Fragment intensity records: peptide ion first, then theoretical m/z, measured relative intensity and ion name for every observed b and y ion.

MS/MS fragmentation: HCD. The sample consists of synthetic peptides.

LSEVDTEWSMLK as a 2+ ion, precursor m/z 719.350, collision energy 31
(147.1128 200) y1
(201.1234 530) b2
(260.1969 150) y2
(330.1660 340) b3
(391.2374 140) y3
(429.2344 40) b4
(478.2694 380) y4
(544.2613 40) b5
(664.3487 420) y5
(793.3913 210) y6
(894.4390 430) y7
(1009.4659 1000) y8
(1108.5343 550) y9
(1237.5769 300) y10
(1324.6089 260) y11

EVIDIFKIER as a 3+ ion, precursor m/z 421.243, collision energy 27
(175.1190 40) y1
(229.1183 130) b2
(273.1739 40) y4²⁺
(304.1616 40) y2
(342.2024 30) b3
(346.7081 190) y5²⁺
(403.2502 220) y6²⁺
(417.2456 160) y3
(460.7636 1000) y7²⁺
(517.3057 680) y8²⁺
(545.3406 170) y4
(566.8398 30) y9²⁺
(692.4090 250) y5
(805.4930 40) y6
(920.5200 50) y7

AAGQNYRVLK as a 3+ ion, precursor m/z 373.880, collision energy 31
(143.0815 430) b2
(147.1128 470) y1
(260.1969 220) y2
(339.7185 20) y5²⁺
(359.2653 50) y3
(396.7400 140) y6²⁺
(460.7693 180) y7²⁺
(489.2800 1000) y8²⁺
(515.3664 150) y4
(524.7985 540) y9²⁺
(678.4297 300) y5
(792.4727 910) y6
(920.5312 70) y7
(977.5527 50) y8

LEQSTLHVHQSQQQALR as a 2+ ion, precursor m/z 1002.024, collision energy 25
(175.1190 120) y1
(288.2030 30) y2
(359.2401 40) y3
(487.2987 80) y4
(666.3500 150) y11²⁺
(672.3563 70) b6
(722.8920 180) y12²⁺
(743.4158 60) y6
(773.4158 70) y13²⁺
(809.4152 340) b7
(816.9319 130) y14²⁺
(830.4479 210) y7
(880.9612 280) y15²⁺
(908.4836 570) b8
(945.4825 40) y16²⁺
(958.5065 240) y8
(1045.5425 210) b9
(1095.5654 1000) y9
(1173.6011 170) b10
(1194.6338 330) y10
(1331.6927 390) y11
(1444.7767 80) y12
(1828.9301 80) b16

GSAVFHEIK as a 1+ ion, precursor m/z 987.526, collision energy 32
(147.1128 10) y1
(216.0979 10) b3
(260.1969 10) y2
(315.1663 50) b4
(389.2395 40) y3
(462.2347 40) b5
(526.2984 390) y4
(599.2936 380) b6
(673.3668 250) y5
(728.3362 1000) b7
(772.4352 50) y6
(841.4203 640) b8
(843.4723 40) y7

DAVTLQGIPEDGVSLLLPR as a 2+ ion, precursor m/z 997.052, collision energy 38
(175.1190 60) y1
(187.0713 140) b2
(272.1717 190) y2
(286.1397 140) b3
(385.2558 90) y3
(387.1874 150) b4
(498.3398 40) y4
(500.2715 40) b5
(611.4239 20) y5
(628.3301 20) b6
(685.3515 60) b7
(698.4559 50) y6
(854.5458 490) y8
(969.5728 90) y9
(1195.6681 1000) y11
(1308.7522 50) y12
(1365.7737 180) y13
(1493.8323 40) y14

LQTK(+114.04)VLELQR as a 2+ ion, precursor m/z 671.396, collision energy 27
(175.1190 110) y1
(242.1499 490) b2
(303.1775 130) y2
(343.1976 100) b3
(416.2616 250) y3
(500.3009 50) y7²⁺
(545.3042 370) y4
(550.8248 700) y8²⁺
(584.3402 20) b9²⁺
(585.3355 80) b4
(658.3882 610) y5
(684.4039 140) b5
(757.4567 590) y6
(797.4880 100) b6
(926.5306 70) b7
(999.5945 300) y7
(1039.6146 50) b8
(1100.6422 1000) y8
(1167.6732 30) b9
(1228.7008 20) y9

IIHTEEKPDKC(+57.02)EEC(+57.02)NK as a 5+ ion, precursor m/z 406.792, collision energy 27
(131.0815 20) y2²⁺
(147.1128 110) y1
(182.6208 20) b3²⁺
(261.1557 60) y2
(364.2343 60) b3
(393.8305 240) y9³⁺
(420.1548 30) y6²⁺
(421.1864 160) y3
(436.5288 20) y10³⁺
(474.7611 20) b8²⁺
(479.5430 100) y11³⁺
(484.2022 70) y7²⁺
(522.5572 40) y12³⁺
(541.7157 80) y8²⁺
(550.2290 200) y4
(556.2397 520) y13³⁺
(590.2421 1000) y9²⁺
(601.9261 570) y14³⁺
(654.2896 60) y10²⁺
(679.2715 80) y5
(718.8109 120) y11²⁺
(783.3322 40) y12²⁺
(833.8560 40) y13²⁺
(839.3022 80) y6
(967.3972 20) y7
(1082.4241 20) y8
(1179.4769 40) y9